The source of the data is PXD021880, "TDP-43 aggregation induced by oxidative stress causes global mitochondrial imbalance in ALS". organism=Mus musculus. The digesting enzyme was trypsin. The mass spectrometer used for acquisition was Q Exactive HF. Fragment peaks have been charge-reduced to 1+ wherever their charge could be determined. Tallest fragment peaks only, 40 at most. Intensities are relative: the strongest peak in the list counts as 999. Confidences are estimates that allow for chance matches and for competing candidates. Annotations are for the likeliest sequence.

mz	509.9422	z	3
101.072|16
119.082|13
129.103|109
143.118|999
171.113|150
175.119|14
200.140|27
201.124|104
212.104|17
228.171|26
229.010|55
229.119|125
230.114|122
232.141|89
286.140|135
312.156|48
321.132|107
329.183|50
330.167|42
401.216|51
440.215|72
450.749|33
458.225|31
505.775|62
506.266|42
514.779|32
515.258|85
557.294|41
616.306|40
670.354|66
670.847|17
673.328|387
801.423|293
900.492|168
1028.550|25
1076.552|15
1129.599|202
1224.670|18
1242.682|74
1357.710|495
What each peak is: [(101.072, "imm(Q)"), (143.118, "a2"), (171.113, "b2"), (175.119, "y1"), (201.124, "ID-CO internal"), (212.104, "TQ-H2O internal"), (228.171, "VK internal"), (229.119, "ID internal"), (230.114, "TQ internal"), (232.141, "y2"), (286.140, "b3"), (312.156, "DLT-H2O internal"), (329.183, "TQV internal"), (330.167, "DLT internal"), (401.216, "y8++"), (450.749, "y9++"), (458.225, "DLTQ internal"), (505.775, "y10-H2O++"), (506.266, "y10-NH3++"), (514.779, "y10++"), (515.258, "y5"), (616.306, "y6"), (670.354, "y13-H2O++"), (670.847, "y13-NH3++"), (673.328, "y7"), (801.423, "y8"), (900.492, "y9"), (1028.550, "y10"), (1129.599, "y11"), (1224.670, "y12-H2O"), (1242.682, "y12"), (1357.710, "y13")]
Peptide matches:
#1 GIDLTQVKGTGPEGR (very strong, 99%)
Chemical formula: C64H110N20O23; Intensity explained: 90%; Cleavages seen: 11 of 14; Protein: Dihydrolipoyllysine-residue acetyltransferase component of pyruvate dehydrogenase complex, mitochondrial (Dlat, Q8BMF4); Organism: Mus musculus